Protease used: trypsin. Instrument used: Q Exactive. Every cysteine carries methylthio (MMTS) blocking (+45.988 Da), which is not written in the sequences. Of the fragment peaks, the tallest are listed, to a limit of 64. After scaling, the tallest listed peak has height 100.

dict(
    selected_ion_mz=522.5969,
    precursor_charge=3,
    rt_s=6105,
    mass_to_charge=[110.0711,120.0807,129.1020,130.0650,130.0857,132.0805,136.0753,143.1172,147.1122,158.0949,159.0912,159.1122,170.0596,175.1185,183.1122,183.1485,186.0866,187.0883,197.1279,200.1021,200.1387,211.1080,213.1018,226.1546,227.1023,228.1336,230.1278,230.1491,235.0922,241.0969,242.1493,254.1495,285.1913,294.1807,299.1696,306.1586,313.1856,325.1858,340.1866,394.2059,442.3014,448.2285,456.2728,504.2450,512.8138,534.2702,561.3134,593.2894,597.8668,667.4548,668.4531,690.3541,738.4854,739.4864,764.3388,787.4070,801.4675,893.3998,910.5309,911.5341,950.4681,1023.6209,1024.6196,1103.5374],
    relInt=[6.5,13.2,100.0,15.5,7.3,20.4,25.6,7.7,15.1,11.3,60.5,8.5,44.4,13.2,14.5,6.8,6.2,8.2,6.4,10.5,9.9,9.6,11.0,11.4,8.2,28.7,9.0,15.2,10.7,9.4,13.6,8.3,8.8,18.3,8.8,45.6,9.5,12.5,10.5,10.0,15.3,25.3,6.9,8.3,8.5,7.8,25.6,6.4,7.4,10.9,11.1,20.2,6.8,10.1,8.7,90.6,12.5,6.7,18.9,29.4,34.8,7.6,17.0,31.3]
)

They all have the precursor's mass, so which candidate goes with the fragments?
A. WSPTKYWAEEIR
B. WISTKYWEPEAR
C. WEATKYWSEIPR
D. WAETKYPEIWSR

Choice D, WAETKYPEIWSR. How many b and y ions match? 2 for A, 2 for B, 5 for C and 7 for D.

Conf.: 99%
Peaks accounted for: 787.4070 (y6), 159.0912 (W immonium), 950.4681 (y7), 561.3134 (y4), 136.0753 (Y immonium), 448.2285 (y3), 690.3541 (y5), 175.1185 (y1), 340.1866 (internal PEI), 394.2059 (y6++), 230.1278 (a2)